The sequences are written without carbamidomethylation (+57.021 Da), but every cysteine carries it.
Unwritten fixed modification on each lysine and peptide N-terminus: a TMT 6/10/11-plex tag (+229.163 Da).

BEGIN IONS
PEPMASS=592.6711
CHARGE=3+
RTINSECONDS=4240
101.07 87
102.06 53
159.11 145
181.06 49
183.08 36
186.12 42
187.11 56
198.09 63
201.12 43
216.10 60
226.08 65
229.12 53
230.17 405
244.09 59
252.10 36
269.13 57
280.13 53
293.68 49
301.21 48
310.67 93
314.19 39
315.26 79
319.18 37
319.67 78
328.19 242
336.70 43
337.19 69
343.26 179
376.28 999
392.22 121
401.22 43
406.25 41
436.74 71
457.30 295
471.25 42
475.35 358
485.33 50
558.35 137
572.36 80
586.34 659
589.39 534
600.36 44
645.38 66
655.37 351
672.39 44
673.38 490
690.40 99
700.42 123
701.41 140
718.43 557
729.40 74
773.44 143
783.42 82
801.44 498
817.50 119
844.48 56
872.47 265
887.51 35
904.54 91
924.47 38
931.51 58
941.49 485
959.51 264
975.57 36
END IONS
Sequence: INESQASVENVK [high, 99%]
PTMs: only the fixed ones
Formula: C70[13C]8H132N18[15N]2O26
Precursor error: +4.7 ppm
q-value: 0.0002
From protein: Uncharacterized protein (Dhaf_2679, B8FW93)
Protein positions: 291-302
Precursor neutral mass: 1774.991 Da
Residues the ladder does not order: none
Assignments:
mz,ion
376.28,y1
586.34,b3
718.43,y4
589.39,y3
801.44,b5
673.38,b4
941.49,b7-H2O
230.17,tag ion
475.35,y2
655.37,b4-H2O
457.30,b2
872.47,b6
959.51,b7
343.26,b1
159.11,SV-CO internal
773.44,a5
701.41,y4-NH3
558.35,a3
700.42,y4-H2O
817.50,y5
904.54,y6
101.07,immonium Q
783.42,b5-H2O
572.36,y3-NH3
315.26,a1
645.38,a4
226.08,NE-H2O internal
198.09,SQ-H2O internal
216.10,SQ internal
244.09,NE internal
931.51,a7
844.48,a6
187.11,SV internal
229.12,VE internal
102.06,immonium E
201.12,VE-CO internal
975.57,y7
887.51,y6-NH3

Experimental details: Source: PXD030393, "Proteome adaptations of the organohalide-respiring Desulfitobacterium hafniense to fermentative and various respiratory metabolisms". Biological source: Desulfitobacterium hafniense DCB-2. Conditions of this sample: strain: DCB-2; material: cells; extract: OFF-Gel peptide fraction; fraction: 02. Proteins were cut into peptides with trypsin. MS2 spectra: HCD, acquired on Orbitrap Fusion Lumos.